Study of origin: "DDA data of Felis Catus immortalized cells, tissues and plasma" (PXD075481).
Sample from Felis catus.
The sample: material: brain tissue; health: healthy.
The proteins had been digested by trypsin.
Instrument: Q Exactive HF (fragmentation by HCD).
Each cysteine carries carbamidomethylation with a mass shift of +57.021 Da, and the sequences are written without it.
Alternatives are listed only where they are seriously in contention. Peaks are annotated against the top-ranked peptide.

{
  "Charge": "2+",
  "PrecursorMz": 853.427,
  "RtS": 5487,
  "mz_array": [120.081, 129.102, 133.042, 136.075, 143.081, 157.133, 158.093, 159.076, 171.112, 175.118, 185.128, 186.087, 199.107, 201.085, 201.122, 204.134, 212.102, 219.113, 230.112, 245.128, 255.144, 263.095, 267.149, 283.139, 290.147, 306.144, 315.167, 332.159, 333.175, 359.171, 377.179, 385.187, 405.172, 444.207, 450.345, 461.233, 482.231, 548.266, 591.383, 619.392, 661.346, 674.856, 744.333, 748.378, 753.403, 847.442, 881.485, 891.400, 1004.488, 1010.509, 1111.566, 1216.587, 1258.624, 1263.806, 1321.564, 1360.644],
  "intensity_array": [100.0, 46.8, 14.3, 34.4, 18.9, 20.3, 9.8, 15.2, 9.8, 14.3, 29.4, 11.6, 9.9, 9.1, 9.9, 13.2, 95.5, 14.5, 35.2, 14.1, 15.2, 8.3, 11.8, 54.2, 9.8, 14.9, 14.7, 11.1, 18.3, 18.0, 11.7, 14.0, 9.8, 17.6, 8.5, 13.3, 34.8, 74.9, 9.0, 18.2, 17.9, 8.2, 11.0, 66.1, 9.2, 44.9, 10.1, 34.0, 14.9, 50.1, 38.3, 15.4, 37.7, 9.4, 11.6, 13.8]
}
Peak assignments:
204.134: y2 +GK
333.175: y3 +E
461.233: y4 +Q
548.266: y5 +S
661.346: y6 +L
748.378: y7 +S
847.442: y8 +V
1010.509: y9 +Y
1111.566: y10 +T
1258.624: y11 +F
143.081: b2 +AA
230.112: b3 +S
129.102: y1-18
315.167: y3-18
444.207: y4-17
212.102: b3-18
283.139: b4-18
159.076: int. AS
201.122: int. SL
219.113: int. AF
306.144: int. SAF
377.179: int. ASAF
120.081: F immonium
136.075: Y immonium
Potential peptides:
  AASAFFTYVSLSQEGK (confident)
PTMs: none
Elemental formula: C78H116N18O25
Theoretical neutral mass: 1704.8359 Da
Bond coverage: 12 of 15
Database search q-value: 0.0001
From protein: HotDog ACOT-type domain-containing protein (ACOT7, A0ABI8AFG7)
Organism: Felis catus
Neutral mass: 1704.839 Da
Order not shown by the fragments: A4-F5, G15-K16
Likely co-fragmented peptide: NACGSGYDFDVFVVR (2+), giving y1 175.118, b2 186.087, y5 619.392, y7 881.485, y10 1216.587, y12 1360.644